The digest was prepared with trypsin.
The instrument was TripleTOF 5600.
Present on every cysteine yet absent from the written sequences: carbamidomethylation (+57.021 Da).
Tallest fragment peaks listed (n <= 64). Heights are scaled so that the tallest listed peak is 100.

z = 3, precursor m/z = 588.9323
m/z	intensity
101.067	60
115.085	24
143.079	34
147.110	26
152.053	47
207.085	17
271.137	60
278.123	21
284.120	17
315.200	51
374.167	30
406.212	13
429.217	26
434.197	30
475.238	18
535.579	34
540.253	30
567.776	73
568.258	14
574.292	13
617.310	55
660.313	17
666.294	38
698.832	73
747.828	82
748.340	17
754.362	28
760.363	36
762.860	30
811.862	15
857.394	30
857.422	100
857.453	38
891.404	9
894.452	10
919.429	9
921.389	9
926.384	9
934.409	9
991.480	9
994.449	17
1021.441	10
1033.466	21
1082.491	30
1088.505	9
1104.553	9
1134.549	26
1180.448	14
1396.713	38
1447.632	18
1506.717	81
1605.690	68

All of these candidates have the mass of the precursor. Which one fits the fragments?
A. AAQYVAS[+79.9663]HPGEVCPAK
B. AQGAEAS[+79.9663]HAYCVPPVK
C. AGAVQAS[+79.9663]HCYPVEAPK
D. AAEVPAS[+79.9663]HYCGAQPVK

Final answer: A, AAQYVAS[+79.9663]HPGEVCPAK. Ion matches (b and y): 13 for A, 1 for B, 2 for C and 3 for D.

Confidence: 99%
Peak identities:
mz,ion
857.422,y8
747.828,y13++
567.776,y11-H3PO4++
698.832,y13-H3PO4++
1605.690,y14-NH3
271.137,b3
617.310,y12-H3PO4++
315.200,y3
666.294,y12++
760.363,y7
143.079,b2
434.197,b4
762.860,y14-H3PO4++
1134.549,y11-H3PO4
147.110,y1
429.217,y8++
115.085,a2
475.238,y4
811.862,y14++
574.292,y5